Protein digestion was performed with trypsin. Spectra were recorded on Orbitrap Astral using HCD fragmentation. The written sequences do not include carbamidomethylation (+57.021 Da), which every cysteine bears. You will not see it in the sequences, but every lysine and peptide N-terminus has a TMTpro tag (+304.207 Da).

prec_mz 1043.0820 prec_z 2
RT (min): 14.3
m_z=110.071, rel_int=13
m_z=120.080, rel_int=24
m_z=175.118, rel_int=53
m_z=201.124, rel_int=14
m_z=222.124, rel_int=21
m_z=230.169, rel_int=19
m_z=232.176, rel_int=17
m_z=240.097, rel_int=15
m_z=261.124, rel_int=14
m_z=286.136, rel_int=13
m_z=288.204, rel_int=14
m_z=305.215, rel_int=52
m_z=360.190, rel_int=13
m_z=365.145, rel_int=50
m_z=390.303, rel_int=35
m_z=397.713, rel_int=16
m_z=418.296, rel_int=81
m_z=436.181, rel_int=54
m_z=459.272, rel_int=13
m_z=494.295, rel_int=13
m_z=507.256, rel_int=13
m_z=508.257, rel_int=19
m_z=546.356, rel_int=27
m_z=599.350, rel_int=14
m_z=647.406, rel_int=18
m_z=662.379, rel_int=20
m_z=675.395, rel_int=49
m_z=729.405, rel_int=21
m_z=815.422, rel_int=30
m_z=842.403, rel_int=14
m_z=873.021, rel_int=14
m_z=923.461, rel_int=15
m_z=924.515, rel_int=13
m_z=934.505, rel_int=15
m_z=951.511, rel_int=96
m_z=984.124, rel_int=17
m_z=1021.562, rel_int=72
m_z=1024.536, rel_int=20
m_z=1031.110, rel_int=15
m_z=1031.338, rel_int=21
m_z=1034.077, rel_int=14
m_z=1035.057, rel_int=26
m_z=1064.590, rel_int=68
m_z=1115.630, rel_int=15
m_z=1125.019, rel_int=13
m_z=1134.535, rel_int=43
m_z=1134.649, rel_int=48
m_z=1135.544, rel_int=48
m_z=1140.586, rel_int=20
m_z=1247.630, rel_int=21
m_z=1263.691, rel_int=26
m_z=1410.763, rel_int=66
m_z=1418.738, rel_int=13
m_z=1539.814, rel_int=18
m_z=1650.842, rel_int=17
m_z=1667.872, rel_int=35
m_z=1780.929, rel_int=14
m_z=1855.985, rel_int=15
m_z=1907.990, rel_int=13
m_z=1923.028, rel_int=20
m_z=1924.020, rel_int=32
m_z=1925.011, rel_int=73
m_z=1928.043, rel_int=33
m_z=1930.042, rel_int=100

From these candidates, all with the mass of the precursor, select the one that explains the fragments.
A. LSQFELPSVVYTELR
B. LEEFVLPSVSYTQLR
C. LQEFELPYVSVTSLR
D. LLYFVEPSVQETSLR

C (LQEFELPYVSVTSLR).

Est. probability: 99%
Fragment ions:
951.511  b5
418.296  b1
1021.562  y9
1064.590  b6
1410.763  y12
175.118  y1
305.215  tag ion
675.395  b3
1134.649  y10
390.303  a1
1667.872  y14
546.356  b2
1263.691  y11
120.080  F immonium
662.379  y6
647.406  a3
1539.814  y13
1650.842  y14-NH3
261.124  internal PY
1034.077  precursor-H2O²⁺
1780.929  b13-NH3
288.204  y2
201.124  internal VT
360.190  internal PYV
924.515  y8